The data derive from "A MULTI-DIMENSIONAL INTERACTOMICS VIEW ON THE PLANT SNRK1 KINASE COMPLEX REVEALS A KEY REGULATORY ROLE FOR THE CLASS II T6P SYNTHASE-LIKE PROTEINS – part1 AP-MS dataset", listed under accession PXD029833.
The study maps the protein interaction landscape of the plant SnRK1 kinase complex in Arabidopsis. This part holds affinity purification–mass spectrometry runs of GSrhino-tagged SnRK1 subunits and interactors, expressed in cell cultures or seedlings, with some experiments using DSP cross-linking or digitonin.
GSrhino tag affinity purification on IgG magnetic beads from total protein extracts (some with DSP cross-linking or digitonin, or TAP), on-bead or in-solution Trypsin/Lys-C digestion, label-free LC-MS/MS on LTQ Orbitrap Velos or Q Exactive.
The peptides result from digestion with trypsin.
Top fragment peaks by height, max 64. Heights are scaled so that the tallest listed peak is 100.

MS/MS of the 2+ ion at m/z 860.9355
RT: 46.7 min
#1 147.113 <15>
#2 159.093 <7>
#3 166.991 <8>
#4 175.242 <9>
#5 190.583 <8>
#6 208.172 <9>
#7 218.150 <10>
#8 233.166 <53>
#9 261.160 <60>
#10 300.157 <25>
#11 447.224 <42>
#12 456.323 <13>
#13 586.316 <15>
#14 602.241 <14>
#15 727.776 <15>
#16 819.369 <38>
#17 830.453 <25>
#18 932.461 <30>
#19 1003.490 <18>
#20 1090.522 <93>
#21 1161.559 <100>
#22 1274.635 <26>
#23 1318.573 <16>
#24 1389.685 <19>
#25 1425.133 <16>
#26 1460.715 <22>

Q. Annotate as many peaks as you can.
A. 147.11 (y1), 218.15 (y2), 233.17 (a2), 261.16 (b2), 300.16 (int. LAD), 447.22 (b4), 819.37 (y7), 932.46 (y8), 1003.49 (y9), 1090.52 (y10), 1161.56 (y11), 1274.64 (y12), 1389.69 (y13), 1460.72 (y14)

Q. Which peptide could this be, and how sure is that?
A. FLADLASAIDEEDIAK [0.99]

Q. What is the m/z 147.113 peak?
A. m/z 147.113 is due to y1, that is, the last residue (K), charge 1+.

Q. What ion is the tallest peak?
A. The peak at m/z 1161.559 is y11: the last 11 residues (ASAIDEEDIAK), charge 1+.

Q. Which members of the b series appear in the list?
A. b2 and b4.